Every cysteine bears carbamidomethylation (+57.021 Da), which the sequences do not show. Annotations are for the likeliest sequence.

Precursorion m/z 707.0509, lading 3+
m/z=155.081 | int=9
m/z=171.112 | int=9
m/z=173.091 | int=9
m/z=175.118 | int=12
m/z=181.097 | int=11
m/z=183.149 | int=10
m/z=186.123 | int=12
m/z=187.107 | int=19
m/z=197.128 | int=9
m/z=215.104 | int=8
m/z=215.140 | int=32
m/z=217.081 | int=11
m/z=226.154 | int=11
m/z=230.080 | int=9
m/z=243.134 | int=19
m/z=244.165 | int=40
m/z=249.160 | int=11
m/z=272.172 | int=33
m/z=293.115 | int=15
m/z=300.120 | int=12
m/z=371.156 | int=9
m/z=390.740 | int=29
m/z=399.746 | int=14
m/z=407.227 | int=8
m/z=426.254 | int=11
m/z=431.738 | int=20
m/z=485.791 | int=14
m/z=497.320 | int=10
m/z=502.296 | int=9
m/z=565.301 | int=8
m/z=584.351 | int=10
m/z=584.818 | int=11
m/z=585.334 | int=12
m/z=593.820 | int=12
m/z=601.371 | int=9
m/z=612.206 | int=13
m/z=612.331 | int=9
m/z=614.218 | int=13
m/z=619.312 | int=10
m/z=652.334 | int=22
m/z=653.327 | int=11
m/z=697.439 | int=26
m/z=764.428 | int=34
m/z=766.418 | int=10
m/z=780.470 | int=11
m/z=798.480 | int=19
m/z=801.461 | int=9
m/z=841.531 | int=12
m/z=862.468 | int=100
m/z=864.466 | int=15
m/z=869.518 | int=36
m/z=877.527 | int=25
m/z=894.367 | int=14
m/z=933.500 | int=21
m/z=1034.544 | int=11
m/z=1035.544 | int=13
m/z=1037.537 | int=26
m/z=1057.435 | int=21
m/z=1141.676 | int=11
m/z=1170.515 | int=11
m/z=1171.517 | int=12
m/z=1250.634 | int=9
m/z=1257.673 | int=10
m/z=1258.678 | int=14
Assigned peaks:
244.17  y2 +PK
407.23  y3 +Y
565.30  y5 +GT
652.33  y6 +S
862.47  y8 +PL
431.74  y8^2
933.50  y9 +A
1034.54  y10 +T
1250.63  y12 +TD
497.32  b5
249.16  b5^2
584.35  b6 +S
697.44  b7 +L
798.48  b8 +T
399.75  b8^2
869.52  b9 +A
485.79  b10^2 +T
593.82  b12^2 +DT
1257.67  b13 +A
226.15  y2-H2O
780.47  b8-H2O
390.74  b8-H2O^2
426.25  b9-H2O^2
584.82  b12-H2O^2
841.53  a9
155.08  internal TA-H2O
171.11  internal GI
173.09  internal TA
197.13  internal LT-H2O
215.14  internal LT
217.08  internal TD
619.31  internal PLSGTY
1035.54  y10 13C
1258.68  b13 13C
Match: RGGILSLTATDTAPLSGTYPK (confidence 0.99)
Modifications: none
Calculated monoisotopic mass: 2118.1321 Da
Share of listed intensity explained: 58%
Backbone bonds with an ion: 13 of 20
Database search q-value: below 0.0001
Taxon: Aquifex aeolicus
Measured neutral mass: 2118.131 Da
Residues the ladder does not order: R1-L5, P14-L15, G17-T18, P20-K21

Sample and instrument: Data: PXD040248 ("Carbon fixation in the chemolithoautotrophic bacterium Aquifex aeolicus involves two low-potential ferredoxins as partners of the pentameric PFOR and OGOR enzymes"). The biological source of the sample is Aquifex aeolicus. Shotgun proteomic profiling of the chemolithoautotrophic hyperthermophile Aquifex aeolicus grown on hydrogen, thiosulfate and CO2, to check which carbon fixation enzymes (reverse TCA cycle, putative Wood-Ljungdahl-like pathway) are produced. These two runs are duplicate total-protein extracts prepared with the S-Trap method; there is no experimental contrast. Experimental condition: strain: VF5; material: cells; medium: SME mineral medium with thiosulfate under H2/CO2; time: late exponential phase; extract: total protein extract (5% SDS), S-Trap digestion. Proteins were proteolysed with trypsin. The peptide ions were fragmented by HCD; the mass spectrometer was Q Exactive.